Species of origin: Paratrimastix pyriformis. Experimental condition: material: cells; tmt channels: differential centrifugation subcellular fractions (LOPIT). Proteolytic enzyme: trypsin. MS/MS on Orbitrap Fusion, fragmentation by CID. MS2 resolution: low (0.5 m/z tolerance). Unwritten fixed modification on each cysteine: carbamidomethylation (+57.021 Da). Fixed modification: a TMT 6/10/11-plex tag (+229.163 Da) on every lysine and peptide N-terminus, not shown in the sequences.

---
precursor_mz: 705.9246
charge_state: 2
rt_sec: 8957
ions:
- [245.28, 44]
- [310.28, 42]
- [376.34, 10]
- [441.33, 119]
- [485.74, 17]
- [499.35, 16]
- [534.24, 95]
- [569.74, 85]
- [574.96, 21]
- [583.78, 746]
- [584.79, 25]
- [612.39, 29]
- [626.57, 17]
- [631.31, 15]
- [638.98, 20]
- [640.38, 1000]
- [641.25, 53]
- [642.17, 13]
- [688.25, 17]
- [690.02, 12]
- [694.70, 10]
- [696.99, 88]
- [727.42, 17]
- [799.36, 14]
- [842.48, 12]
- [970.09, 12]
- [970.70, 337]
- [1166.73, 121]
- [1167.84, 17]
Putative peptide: AVVIDDQPVLL
Confidence: 99%
Mods: only the fixed ones; Molecular formula: C62[13C]4H112N13[15N]O19; Theoretical neutral mass: 1409.8333 Da; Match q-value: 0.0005; Protein match: Ras-related protein Rab-21 (PAPYR_3603, A0ABQ8UM07); Observed mass: 1409.835 Da; Residues the ladder does not order: A1-I4, P8-V9
Interpreted peaks:
mz,ion
970.70,b7
1166.73,b9
441.33,y4
696.99,parent-H2O++
245.28,y2
612.39,b4
727.42,b5
1167.84,b9 isotope
842.48,b6